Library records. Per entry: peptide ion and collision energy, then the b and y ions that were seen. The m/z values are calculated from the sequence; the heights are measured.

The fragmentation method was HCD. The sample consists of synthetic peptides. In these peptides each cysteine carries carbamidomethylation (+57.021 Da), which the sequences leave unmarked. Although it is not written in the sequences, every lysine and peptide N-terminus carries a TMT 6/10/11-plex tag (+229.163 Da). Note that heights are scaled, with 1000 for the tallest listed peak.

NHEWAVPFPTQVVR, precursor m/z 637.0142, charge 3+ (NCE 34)
175.119 = 30 "y1+"
241.140 = 20 "b2++"
305.661 = 150 "b3++"
344.213 = 20 "b1+"
350.211 = 100 "y6++"
398.701 = 460 "b4++"
423.745 = 30 "y7++"
434.219 = 1000 "b5++"
472.272 = 40 "y8++"
481.272 = 70 "b2+"
483.753 = 70 "b6++"
501.314 = 20 "y4+"
602.362 = 20 "y5+"
610.315 = 160 "b3+"
699.415 = 240 "y6+"
796.394 = 30 "b4+"
846.483 = 40 "y7+"
867.431 = 100 "b5+"
943.536 = 370 "y8+"
966.500 = 50 "b6+"
1042.604 = 10 "y9+"
1113.641 = 10 "y10+"

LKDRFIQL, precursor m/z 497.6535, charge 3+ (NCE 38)
132.102 = 321 "y1+"
260.160 = 132 "y2+"
343.254 = 132 "b1+"
350.760 = 264 "b2++"
373.245 = 76 "y3+"
408.273 = 1000 "b3++"
486.324 = 132 "b4++"
559.858 = 57 "b5++"
574.853 = 170 "y7++"
616.400 = 245 "b6++"
676.414 = 340 "y5+"
680.429 = 94 "b7++"
791.441 = 76 "y6+"

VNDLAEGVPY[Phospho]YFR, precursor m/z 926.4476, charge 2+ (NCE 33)
175.119 = 380 "y1+"
322.187 = 70 "y2+"
329.239 = 310 "b1+"
443.282 = 120 "b2+"
485.251 = 60 "y3+"
558.308 = 1000 "b3+"
671.393 = 240 "b4+"
728.280 = 40 "y4+"
742.430 = 200 "b5+"
825.333 = 470 "y5+"
871.472 = 270 "b6+"
924.402 = 50 "y6+"
928.494 = 310 "b7+"
981.423 = 280 "y7+"
1027.562 = 540 "b8+"
1110.466 = 60 "y8+"
1181.503 = 150 "y9+"
1294.587 = 310 "y10+"
1409.614 = 50 "y11+"
1523.657 = 80 "y12+"

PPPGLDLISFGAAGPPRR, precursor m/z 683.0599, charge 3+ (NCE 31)
175.119 = 500 "y1+"
621.359 = 750 "y12++"
806.461 = 1000 "b6+"
860.978 = 500 "y17++"
919.545 = 500 "b7+"
937.030 = 500 "b17++"